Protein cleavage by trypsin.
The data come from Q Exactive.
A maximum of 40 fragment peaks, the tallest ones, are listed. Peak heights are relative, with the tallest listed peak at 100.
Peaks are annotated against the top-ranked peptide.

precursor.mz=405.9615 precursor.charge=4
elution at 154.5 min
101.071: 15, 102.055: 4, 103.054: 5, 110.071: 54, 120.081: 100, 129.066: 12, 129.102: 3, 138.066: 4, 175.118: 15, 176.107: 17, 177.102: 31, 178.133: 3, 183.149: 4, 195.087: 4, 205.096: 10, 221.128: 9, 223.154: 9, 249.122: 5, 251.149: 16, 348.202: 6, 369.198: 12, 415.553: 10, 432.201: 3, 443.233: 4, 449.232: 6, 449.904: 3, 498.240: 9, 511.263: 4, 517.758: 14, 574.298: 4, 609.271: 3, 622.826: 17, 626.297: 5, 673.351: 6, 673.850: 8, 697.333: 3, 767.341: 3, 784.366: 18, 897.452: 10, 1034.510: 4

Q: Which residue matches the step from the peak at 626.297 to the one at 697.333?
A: Observed difference: 71.036. Matching residue: alanine (A). Residue mass: 71.037.

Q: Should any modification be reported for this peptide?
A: No, none to report.

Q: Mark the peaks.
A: y_1 +R (175.118), y_3 +GH (369.198), y_4 +E (498.240), y_5 +Q (626.297), y_6 +A (697.333), y_7 +S (784.366), y_8 +L (897.452), y_8^2 (449.232), y_9 +H (1034.510), y_9^2 (517.758), y_10^2 +L (574.298), y_11^2 +P (622.826), y_11^3 (415.553), y_12^2 +T (673.351), b_2 +AG (129.066), y_5-NH3 (609.271), y_7-NH3 (767.341), a_2 (101.071), int. GF-CO (177.102), int. GH (195.087), int. GF (205.096), int. FT-CO (221.128), int. LH-CO (223.154), int. FT (249.122), int. LH (251.149), int. PLH (348.202), immonium E (102.055), immonium H (110.071), immonium F (120.081), y_12^2+i (673.850)

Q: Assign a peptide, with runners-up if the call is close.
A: AGFTPLHLSAQEGHR
Match probability: 0.99

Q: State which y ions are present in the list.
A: y1, y3, y4, y5, y6, y7, y8, y9, y10, y11 and y12.

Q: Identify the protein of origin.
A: BMA-UNC-44, isoform h (Bma-unc-44, A0A0J9XLP7), residues 694 to 708; the same sequence is also encoded elsewhere (other genes: 3).

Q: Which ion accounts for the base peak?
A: At m/z 120.081 the ion is immonium F, which denotes the immonium ion of phenylalanine.

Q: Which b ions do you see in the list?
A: b2.